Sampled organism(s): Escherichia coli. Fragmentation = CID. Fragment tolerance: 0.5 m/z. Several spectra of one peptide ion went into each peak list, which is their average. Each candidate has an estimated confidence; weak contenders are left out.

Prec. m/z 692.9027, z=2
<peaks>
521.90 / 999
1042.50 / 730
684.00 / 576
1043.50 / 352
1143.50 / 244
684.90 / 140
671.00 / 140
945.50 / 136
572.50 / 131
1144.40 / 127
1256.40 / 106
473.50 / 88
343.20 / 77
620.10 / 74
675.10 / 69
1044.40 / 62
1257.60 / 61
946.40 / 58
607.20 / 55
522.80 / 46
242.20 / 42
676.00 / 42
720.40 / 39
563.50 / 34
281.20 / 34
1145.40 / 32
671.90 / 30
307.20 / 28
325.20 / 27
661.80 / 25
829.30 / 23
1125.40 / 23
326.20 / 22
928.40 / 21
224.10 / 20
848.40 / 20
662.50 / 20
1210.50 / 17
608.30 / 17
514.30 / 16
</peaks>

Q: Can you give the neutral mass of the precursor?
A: 1383.791 Da, found by subtracting 1.00728 from the m/z and multiplying the difference by 2.

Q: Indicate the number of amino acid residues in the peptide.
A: 12 residues.

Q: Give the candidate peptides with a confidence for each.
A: KLTPPQISTLMR
Confidence: high, 99%

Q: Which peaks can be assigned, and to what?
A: [(521.90, "y9^2"), (1042.50, "y9"), (684.00, "precursor-H2O^2"), (1043.50, "y9 isotope"), (1143.50, "y10"), (945.50, "y8"), (572.50, "y10^2"), (1144.40, "y10 isotope"), (1256.40, "y11"), (473.50, "y8^2"), (343.20, "b3"), (1257.60, "y11 isotope"), (946.40, "y8 isotope"), (607.20, "y5"), (242.20, "b2"), (720.40, "y6"), (325.20, "b3-H2O"), (928.40, "y8-NH3"), (224.10, "b2-H2O"), (1210.50, "b11"), (608.30, "y5 isotope")]

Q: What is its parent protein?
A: DNA-binding and peroxide stress resistance protein YaaA (yaaA, P0A8I3), residues 40 to 51.

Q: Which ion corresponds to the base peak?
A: That's y9^2 at m/z 521.90, in other words the last 9 residues (PPQISTLMR), charge 2+.

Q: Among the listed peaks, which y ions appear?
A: y5, y6, y8, y9, y10 and y11.

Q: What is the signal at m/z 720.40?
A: m/z 720.40 is labelled y6, which refers to the last 6 residues (ISTLMR), charge 1+.